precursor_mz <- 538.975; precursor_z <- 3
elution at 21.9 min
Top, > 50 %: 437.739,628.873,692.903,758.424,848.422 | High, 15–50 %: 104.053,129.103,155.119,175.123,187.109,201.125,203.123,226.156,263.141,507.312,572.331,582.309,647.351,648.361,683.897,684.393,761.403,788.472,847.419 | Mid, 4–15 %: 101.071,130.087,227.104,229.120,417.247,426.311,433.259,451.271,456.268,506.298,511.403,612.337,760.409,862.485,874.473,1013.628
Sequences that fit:
#1 VMQLEIEREALKR	0.90
Modifications: none | Share of listed intensity explained: 38% | Bonds covered: 5 of 12 | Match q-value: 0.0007 | Neutral mass: 1613.903 Da
Interpreted peaks:
692.903	y11^2
628.873	y10^2
758.424	y12^2
203.123	a2
684.393	y11-NH3^2
104.053	imm(M)
572.331	y9^2
683.897	y11-H2O^2
101.071	imm(Q)
451.271	y7^2

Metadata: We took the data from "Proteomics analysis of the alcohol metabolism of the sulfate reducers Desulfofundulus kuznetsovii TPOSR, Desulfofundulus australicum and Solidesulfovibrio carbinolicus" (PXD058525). Sample details: material: cells; genotype: wild type; treatment: electron donor: ethanol; dose: 20 mM; medium: sulfate basal medium with cobalt and vitamin B12; time: mid-exponential phase. Digest: trypsin. Acquisition: HCD on Orbitrap Exploris 480.